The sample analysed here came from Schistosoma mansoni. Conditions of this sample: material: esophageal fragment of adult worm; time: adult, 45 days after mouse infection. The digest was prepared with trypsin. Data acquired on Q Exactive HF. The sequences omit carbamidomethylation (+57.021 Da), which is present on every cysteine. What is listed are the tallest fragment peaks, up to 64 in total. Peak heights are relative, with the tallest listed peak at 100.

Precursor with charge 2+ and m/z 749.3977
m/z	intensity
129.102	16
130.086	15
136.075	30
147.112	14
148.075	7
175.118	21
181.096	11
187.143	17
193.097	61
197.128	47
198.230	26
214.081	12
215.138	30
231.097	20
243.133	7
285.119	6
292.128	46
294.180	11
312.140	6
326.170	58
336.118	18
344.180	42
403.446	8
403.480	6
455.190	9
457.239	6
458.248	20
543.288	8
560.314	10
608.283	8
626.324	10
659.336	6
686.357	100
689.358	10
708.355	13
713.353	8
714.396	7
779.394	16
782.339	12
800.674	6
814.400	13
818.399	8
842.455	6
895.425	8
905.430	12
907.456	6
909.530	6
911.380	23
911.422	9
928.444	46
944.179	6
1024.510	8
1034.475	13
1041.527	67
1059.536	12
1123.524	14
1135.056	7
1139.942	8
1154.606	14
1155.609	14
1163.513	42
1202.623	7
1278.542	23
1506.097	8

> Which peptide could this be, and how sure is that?
LTEIINTSHENVK, 99%

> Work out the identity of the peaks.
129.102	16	y1-H2O
130.086	15	y1-NH3
136.075	30	none
147.112	14	y1
148.075	7	none
175.118	21	none
181.096	11	none
187.143	17	a2
193.097	61	none
197.128	47	b2-H2O
198.230	26	none
214.081	12	none
215.138	30	b2
231.097	20	none
243.133	7	none
285.119	6	none
292.128	46	none
294.180	11	none
312.140	6	none
326.170	58	b3-H2O
336.118	18	none
344.180	42	b3
403.446	8	none
403.480	6	none
455.190	9	none
457.239	6	none
458.248	20	none
543.288	8	none
560.314	10	none
608.283	8	none
626.324	10	y5
659.336	6	none
686.357	100	none
689.358	10	none
708.355	13	none
713.353	8	y6
714.396	7	none
779.394	16	none
782.339	12	none
800.674	6	none
814.400	13	y7
818.399	8	none
842.455	6	none
895.425	8	none
905.430	12	none
907.456	6	none
909.530	6	none
911.380	23	none
911.422	9	y8-NH3
928.444	46	y8
944.179	6	none
1024.510	8	y9-NH3
1034.475	13	none
1041.527	67	y9
1059.536	12	none
1123.524	14	none
1135.056	7	none
1139.942	8	none
1154.606	14	y10
1155.609	14	y10 13C
1163.513	42	none
1202.623	7	none
1278.542	23	none
1506.097	8	none

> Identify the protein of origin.
Glycerol-3-phosphate dehydrogenase [NAD(+)] (C4Q5J8), residues 50 to 62.

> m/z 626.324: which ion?
That peak, m/z 626.324, is y5: the last 5 residues (HENVK), charge 1+.

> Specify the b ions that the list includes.
b2 and b3.